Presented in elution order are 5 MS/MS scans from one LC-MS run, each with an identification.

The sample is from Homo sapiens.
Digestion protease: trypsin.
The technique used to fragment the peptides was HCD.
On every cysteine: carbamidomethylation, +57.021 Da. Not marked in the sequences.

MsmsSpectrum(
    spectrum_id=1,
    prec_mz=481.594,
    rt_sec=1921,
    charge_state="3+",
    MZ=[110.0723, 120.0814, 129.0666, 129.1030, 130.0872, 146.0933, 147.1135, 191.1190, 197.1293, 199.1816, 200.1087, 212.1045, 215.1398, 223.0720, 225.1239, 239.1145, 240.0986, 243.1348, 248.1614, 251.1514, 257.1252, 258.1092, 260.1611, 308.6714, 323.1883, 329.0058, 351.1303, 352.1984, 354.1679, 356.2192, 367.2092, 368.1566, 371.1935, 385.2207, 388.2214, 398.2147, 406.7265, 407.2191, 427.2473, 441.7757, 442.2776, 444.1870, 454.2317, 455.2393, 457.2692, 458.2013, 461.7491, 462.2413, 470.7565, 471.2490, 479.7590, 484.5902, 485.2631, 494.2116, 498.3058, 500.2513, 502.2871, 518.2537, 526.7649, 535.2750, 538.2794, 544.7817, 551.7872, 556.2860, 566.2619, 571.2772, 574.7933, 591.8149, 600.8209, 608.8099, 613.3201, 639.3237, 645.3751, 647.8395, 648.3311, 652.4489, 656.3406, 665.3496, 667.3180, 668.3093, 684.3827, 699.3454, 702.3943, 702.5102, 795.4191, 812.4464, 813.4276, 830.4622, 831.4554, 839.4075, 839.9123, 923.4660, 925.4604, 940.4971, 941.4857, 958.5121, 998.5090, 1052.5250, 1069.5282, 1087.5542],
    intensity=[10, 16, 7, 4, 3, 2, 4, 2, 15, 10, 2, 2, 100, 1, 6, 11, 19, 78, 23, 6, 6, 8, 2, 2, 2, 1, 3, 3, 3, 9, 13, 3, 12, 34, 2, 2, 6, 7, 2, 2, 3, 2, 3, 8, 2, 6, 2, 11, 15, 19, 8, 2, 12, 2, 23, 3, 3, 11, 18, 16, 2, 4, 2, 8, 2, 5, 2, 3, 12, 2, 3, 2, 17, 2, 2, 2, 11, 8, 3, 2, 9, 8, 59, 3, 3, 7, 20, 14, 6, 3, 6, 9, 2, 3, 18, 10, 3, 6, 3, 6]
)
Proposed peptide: LELEQQGFIHTK
How sure: 99%
Backbone bonds with an ion: 11 of 11
Precursor neutral mass: 1441.760 Da
Labelled peaks: 110.0723 -> imm. H, 120.0814 -> imm. F, 129.1030 -> y1-H2O, 130.0872 -> y1-NH3, 147.1135 -> y1, 215.1398 -> a2, 225.1239 -> b2-H2O, 239.1145 -> HT internal, 240.0986 -> EQ-H2O internal, 243.1348 -> b2, 248.1614 -> y2, 251.1514 -> IH internal, 257.1252 -> QQ internal, 258.1092 -> EQ internal, 323.1883 -> y5^2, 352.1984 -> IHT internal, 356.2192 -> b3, 367.2092 -> y3-H2O, 371.1935 -> LEQ internal, 385.2207 -> y3, 406.7265 -> y7-H2O^2, 407.2191 -> y7-NH3^2, 455.2393 -> GFIH internal, 457.2692 -> a4, 470.7565 -> y8-H2O^2, 471.2490 -> y8-NH3^2, 479.7590 -> y8^2, 485.2631 -> b4, 498.3058 -> y4, 535.2750 -> y9-H2O^2, 591.8149 -> y10-H2O^2, 600.8209 -> y10^2, 613.3201 -> b5, 645.3751 -> y5, 656.3406 -> y11-H2O^2, 665.3496 -> y11^2, 684.3827 -> y6-H2O, 702.3943 -> y6, 812.4464 -> y7-H2O, 813.4276 -> y7-NH3, 830.4622 -> y7, 940.4971 -> y8-H2O, 941.4857 -> y8-NH3, 958.5121 -> y8, 1087.5542 -> y9

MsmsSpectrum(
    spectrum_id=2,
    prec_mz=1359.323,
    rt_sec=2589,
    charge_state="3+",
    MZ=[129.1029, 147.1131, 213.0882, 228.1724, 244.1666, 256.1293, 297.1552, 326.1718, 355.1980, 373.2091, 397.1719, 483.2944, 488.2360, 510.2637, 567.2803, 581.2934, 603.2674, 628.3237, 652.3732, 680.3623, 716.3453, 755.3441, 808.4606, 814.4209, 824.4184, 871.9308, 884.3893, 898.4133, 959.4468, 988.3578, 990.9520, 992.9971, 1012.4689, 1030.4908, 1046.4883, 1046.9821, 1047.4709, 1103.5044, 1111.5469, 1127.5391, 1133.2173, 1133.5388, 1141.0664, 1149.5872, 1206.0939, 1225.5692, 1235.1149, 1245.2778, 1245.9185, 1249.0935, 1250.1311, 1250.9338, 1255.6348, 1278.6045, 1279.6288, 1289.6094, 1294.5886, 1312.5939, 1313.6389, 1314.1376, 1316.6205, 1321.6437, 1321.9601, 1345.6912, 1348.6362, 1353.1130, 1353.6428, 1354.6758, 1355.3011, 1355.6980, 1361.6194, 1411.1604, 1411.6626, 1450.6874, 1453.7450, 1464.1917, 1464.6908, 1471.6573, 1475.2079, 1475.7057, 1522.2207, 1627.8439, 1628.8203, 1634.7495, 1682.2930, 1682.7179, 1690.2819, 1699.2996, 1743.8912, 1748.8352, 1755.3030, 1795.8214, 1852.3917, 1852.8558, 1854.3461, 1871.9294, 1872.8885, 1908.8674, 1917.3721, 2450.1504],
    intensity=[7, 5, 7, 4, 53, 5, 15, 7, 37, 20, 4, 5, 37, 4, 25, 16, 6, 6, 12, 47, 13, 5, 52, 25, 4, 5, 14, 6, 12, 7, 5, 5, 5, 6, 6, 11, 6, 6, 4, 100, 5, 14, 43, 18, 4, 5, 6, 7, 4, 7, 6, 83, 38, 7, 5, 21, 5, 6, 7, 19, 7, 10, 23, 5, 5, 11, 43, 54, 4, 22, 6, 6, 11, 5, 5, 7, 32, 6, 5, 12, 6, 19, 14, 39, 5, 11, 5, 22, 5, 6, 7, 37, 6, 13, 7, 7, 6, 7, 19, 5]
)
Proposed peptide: IPDPSAVKPEDWDESEPAQIEDSSVVKPAGWLDDEPK
How sure: 99%
Backbone bonds with an ion: 25 of 36
Precursor neutral mass: 4074.947 Da
Labelled peaks: 129.1029 -> y1-H2O, 147.1131 -> y1, 213.0882 -> PD internal, 228.1724 -> VK internal, 244.1666 -> y2, 256.1293 -> PSA internal, 297.1552 -> PAQ internal, 326.1718 -> b3, 355.1980 -> y3-H2O, 373.2091 -> y3, 397.1719 -> PDPS internal, 483.2944 -> PSAVK internal, 488.2360 -> y4, 510.2637 -> b5, 567.2803 -> PDPSAV internal, 581.2934 -> b6, 603.2674 -> y5, 628.3237 -> y11^2, 680.3623 -> b7, 716.3453 -> y6, 808.4606 -> b8, 814.4209 -> y15^2, 871.9308 -> y16^2, 898.4133 -> b16^2, 959.4468 -> y8, 992.9971 -> y18^2, 1012.4689 -> y9-H2O, 1030.4908 -> y9, 1046.4883 -> b19^2, 1046.9821 -> b19^2 M+1, 1127.5391 -> y10, 1141.0664 -> y21^2, 1149.5872 -> b11, 1249.0935 -> y23^2, 1250.9338 -> y34^3, 1255.6348 -> y11, 1313.6389 -> y24^2, 1314.1376 -> y24^2 M+1, 1353.1130 -> b25-NH3^2, 1353.6428 -> precursor-NH3^3, 1354.6758 -> y12, 1361.6194 -> b25^2, 1411.1604 -> b26^2, 1411.6626 -> b26^2 M+1, 1450.6874 -> b13, 1453.7450 -> y13, 1464.1917 -> y26^2, 1475.2079 -> b27^2, 1475.7057 -> b27^2 M+1, 1627.8439 -> y15, 1634.7495 -> y29^2, 1690.2819 -> y30-NH3^2, 1795.8214 -> b16, 1852.3917 -> b34^2, 1871.9294 -> y17

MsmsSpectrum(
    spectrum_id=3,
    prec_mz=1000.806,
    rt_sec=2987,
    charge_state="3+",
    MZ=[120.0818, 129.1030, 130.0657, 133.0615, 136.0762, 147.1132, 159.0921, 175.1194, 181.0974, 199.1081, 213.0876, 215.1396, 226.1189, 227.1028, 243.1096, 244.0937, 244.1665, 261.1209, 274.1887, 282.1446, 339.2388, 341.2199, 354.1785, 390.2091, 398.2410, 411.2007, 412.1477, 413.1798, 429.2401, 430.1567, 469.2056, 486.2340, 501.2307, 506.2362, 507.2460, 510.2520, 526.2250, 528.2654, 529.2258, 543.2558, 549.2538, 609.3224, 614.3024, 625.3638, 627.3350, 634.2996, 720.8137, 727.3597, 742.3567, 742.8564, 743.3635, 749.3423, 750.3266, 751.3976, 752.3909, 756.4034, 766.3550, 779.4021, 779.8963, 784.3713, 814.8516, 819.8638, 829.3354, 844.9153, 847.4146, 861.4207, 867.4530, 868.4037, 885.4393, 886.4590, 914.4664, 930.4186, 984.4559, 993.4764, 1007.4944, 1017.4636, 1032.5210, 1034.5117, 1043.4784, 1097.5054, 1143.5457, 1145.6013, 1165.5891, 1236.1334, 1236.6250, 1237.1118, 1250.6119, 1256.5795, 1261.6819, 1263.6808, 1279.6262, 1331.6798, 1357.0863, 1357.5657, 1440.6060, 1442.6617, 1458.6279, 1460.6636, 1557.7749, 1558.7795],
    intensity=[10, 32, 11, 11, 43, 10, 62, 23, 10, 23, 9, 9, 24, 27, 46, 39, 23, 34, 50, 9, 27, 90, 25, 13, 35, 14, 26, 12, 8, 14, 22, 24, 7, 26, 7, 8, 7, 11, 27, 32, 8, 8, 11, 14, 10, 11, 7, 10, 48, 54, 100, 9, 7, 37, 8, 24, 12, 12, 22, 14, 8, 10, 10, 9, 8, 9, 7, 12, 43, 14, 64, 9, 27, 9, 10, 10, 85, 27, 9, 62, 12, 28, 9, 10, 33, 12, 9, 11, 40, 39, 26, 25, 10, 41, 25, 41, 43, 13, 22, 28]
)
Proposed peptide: EGQDVPLKPDAEYPEWLFEMNLGPPK picked at isotope +1
How sure: 90%
Backbone bonds with an ion: 15 of 25
Precursor neutral mass: 2999.396 Da (M+1 peak)
Labelled peaks: 120.0818 -> imm. F, 129.1030 -> y1-H2O, 136.0762 -> imm. Y, 147.1132 -> y1, 159.0921 -> imm. W, 244.1665 -> y2, 339.2388 -> PLK internal, 341.2199 -> y3, 398.2410 -> y4, 412.1477 -> b4-H2O, 413.1798 -> PEW internal, 430.1567 -> b4, 501.2307 -> a5, 529.2258 -> b5, 625.3638 -> y6, 756.4034 -> y7, 779.4021 -> y13^2, 867.4530 -> b8, 885.4393 -> y8, 984.4559 -> b17^2, 1032.5210 -> y9, 1145.6013 -> y10, 1236.1334 -> y21^2, 1236.6250 -> y21^2 M+1, 1279.6262 -> b12, 1331.6798 -> y11, 1442.6617 -> b13, 1557.7749 -> y13, 1558.7795 -> y13 M+1

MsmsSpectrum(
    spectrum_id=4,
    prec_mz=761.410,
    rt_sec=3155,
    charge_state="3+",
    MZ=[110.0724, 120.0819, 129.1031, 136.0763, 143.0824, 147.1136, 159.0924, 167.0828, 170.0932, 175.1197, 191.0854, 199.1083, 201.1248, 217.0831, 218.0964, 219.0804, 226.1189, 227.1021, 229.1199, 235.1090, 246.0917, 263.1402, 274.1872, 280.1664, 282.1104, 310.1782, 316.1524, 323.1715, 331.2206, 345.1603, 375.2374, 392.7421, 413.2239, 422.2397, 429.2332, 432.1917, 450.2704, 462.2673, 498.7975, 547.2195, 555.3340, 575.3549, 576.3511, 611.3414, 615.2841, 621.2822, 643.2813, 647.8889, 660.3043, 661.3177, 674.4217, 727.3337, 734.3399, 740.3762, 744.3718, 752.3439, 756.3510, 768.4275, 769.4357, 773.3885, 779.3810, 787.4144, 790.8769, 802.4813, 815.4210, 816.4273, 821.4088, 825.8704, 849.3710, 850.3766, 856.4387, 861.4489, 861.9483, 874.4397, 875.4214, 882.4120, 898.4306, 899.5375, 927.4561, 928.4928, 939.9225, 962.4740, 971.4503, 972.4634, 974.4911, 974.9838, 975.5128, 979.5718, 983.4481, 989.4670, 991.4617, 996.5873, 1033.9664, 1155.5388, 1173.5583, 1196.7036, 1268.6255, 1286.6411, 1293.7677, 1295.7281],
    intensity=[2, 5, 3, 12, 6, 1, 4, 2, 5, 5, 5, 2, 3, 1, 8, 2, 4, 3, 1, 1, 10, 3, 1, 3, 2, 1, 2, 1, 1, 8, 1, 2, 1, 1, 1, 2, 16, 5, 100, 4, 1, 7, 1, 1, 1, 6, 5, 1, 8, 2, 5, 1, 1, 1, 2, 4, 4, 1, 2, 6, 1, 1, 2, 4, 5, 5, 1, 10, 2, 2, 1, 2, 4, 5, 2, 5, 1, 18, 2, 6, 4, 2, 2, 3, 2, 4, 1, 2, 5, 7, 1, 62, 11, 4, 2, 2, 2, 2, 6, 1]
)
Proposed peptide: NMVSDLLTDPSLPPQVISSLR
How sure: 99%
Backbone bonds with an ion: 18 of 20
Precursor neutral mass: 2281.208 Da
Labelled peaks: 175.1197 -> y1, 201.1248 -> SL internal, 217.0831 -> TD internal, 218.0964 -> a2, 226.1189 -> PQ internal, 229.1199 -> DL internal, 246.0917 -> b2, 316.1524 -> SDL internal, 323.1715 -> PPQ internal, 345.1603 -> b3, 375.2374 -> y3, 392.7421 -> y7-H2O^2, 422.2397 -> PPQV internal, 429.2332 -> SDLL internal, 432.1917 -> b4, 450.2704 -> y8^2, 462.2673 -> y4, 498.7975 -> y9^2, 547.2195 -> b5, 555.3340 -> y10^2, 575.3549 -> y5, 643.2813 -> b6-NH3, 660.3043 -> b6, 674.4217 -> y6, 773.3885 -> b7, 802.4813 -> y7, 874.4397 -> b8, 899.5375 -> y8, 971.4503 -> b9-H2O, 989.4670 -> b9, 996.5873 -> y9, 1155.5388 -> b11-H2O, 1173.5583 -> b11, 1196.7036 -> y11, 1268.6255 -> b12-H2O, 1286.6411 -> b12, 1293.7677 -> y12

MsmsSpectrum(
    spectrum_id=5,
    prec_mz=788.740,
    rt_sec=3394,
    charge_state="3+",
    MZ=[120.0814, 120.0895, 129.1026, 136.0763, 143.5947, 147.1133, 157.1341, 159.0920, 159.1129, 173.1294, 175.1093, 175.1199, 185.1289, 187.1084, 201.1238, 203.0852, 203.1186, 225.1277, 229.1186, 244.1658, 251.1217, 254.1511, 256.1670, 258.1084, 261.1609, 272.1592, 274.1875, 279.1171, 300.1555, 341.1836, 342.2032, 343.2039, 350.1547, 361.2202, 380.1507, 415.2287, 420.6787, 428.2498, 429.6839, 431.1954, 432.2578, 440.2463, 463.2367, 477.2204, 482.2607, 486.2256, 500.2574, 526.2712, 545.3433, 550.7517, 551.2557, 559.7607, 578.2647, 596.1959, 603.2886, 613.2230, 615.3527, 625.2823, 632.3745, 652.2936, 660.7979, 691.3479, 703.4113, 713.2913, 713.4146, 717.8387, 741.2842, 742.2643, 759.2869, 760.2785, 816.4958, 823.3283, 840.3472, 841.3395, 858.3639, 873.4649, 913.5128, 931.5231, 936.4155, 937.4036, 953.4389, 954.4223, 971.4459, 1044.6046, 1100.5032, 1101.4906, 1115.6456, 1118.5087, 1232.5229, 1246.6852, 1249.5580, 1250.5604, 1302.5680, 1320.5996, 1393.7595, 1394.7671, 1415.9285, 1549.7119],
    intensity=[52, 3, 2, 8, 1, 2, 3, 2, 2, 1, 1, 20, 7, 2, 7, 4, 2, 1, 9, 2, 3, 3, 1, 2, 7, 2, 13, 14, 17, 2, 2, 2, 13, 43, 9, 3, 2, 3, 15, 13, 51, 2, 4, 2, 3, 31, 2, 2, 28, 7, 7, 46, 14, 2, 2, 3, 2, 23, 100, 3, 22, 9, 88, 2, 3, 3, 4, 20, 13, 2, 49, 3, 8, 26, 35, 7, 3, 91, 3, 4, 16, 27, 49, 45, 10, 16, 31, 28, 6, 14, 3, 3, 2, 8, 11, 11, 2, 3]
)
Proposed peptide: QESGNNEVIFMALDLASLASVR
How sure: 90%
Backbone bonds with an ion: 16 of 21
Precursor neutral mass: 2363.198 Da
Labelled peaks: 120.0814 -> imm. F, 157.1341 -> AL-CO internal, 159.1129 -> SV-CO internal, 173.1294 -> SL-CO internal, 175.1199 -> y1, 185.1289 -> AL internal, 187.1084 -> SV internal, 201.1238 -> SL internal, 203.0852 -> MA internal, 229.1186 -> EV internal, 251.1217 -> FM-CO internal, 254.1511 -> LAS-H2O internal, 258.1084 -> b2, 261.1609 -> IF internal, 272.1592 -> LAS internal, 274.1875 -> y2, 279.1171 -> FM internal, 300.1555 -> ALD internal, 342.2032 -> EVI internal, 343.2039 -> y3-H2O, 350.1547 -> FMA internal, 361.2202 -> y3, 415.2287 -> y4-NH3, 431.1954 -> MALD internal, 432.2578 -> y4, 463.2367 -> IFMA internal, 545.3433 -> y5, 613.2230 -> b6-NH3, 615.3527 -> y6-NH3, 632.3745 -> y6, 703.4113 -> y7, 741.2842 -> b7-H2O, 742.2643 -> b7-NH3, 759.2869 -> b7, 816.4958 -> y8, 840.3472 -> b8-H2O, 841.3395 -> b8-NH3, 858.3639 -> b8, 913.5128 -> y9-H2O, 931.5231 -> y9, 953.4389 -> b9-H2O, 954.4223 -> b9-NH3, 971.4459 -> b9, 1044.6046 -> y10, 1100.5032 -> b10-H2O, 1101.4906 -> b10-NH3, 1115.6456 -> y11, 1118.5087 -> b10, 1232.5229 -> b11-NH3, 1246.6852 -> y12, 1249.5580 -> b11, 1250.5604 -> b11 M+1, 1302.5680 -> b12-H2O, 1320.5996 -> b12, 1393.7595 -> y13, 1394.7671 -> y13 M+1